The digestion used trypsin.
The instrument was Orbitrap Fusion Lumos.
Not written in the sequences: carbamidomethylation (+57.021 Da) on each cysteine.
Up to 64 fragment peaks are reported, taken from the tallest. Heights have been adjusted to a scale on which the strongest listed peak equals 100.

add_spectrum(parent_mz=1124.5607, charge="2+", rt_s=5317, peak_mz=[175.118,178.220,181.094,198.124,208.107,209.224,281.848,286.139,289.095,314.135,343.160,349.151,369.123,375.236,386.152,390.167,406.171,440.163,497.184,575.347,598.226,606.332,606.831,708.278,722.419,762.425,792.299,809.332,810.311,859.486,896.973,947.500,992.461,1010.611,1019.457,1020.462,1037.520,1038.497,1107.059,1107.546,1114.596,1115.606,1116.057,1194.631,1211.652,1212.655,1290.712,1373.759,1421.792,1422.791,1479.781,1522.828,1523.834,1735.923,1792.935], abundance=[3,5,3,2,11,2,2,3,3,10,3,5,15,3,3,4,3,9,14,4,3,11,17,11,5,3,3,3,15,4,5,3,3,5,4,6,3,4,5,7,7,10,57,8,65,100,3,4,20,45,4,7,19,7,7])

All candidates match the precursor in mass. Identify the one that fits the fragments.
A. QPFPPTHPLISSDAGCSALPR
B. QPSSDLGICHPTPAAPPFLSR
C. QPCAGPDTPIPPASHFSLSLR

Best fit: C
Matched fragment ions of the b and y series: 2 for A, 4 for B and 12 for C.

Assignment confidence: 99%
Fragment matches: 175.12 [y1], 198.12 [a2], 208.11 [b2-H2O], 289.10 [internal CAG], 314.14 [internal PDT], 369.12 [b3-NH3], 375.24 [y3], 386.15 [b3], 440.16 [b4-NH3], 497.18 [b5-NH3], 575.35 [y5], 598.23 [internal PCAGPD], 606.33 [y11++], 708.28 [b7-H2O], 722.42 [y6], 809.33 [b8-H2O], 810.31 [b8-NH3], 859.49 [y7], 1019.46 [b10-H2O], 1020.46 [b10-NH3], 1037.52 [b20++], 1114.60 [y10], 1116.06 [precursor-NH3++], 1194.63 [y11-NH3], 1211.65 [y11], 1421.79 [y13], 1522.83 [y14]